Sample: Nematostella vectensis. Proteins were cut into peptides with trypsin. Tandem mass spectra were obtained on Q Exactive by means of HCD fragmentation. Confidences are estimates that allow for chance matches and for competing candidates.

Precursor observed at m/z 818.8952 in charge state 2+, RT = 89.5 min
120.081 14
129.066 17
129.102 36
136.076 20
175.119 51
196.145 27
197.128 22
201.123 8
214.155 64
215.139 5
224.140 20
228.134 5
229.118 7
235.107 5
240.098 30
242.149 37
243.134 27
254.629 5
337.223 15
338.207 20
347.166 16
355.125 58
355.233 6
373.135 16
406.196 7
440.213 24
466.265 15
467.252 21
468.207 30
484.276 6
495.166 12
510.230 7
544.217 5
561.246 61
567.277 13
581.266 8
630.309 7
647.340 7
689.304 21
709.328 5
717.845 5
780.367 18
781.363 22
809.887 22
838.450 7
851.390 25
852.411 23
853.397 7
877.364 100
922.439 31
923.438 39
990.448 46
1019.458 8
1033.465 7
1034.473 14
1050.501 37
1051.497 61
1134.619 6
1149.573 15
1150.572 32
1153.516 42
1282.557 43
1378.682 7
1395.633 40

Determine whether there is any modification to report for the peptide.
Yes, this peptide carries carbamidomethylation on C11.

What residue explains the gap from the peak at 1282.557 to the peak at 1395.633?
Observed difference: 113.076. Matching residue: leucine or isoleucine (L/I). Residue mass: 113.084.

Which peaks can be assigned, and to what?
mz,ion
175.119,y1
561.246,y4
689.304,y5
877.364,y7
990.448,y8
1153.516,y9
1282.557,y10
1395.633,y11
242.149,b2
355.233,b3
484.276,b4
647.340,b5
544.217,y4-NH3
224.140,b2-H2O
337.223,b3-H2O
338.207,b3-NH3
466.265,b4-H2O
467.252,b4-NH3
630.309,b5-NH3
214.155,a2
809.887,parent-H2O 2+
215.139,int IE-CO
243.134,int IE
406.196,int IEY
136.076,imm(Y)

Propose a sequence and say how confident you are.
- QIIEYLGMQPC[Carbamidomethyl]ER	99%

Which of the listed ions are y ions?
y1, y4, y5, y7, y8, y9, y10 and y11.

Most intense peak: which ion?
The peak at m/z 877.364 is y7: the last 7 residues (GMQPCER), charge 1+.

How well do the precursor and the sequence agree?
With a calculated m/z of 818.8947, the error comes to +0.6 ppm.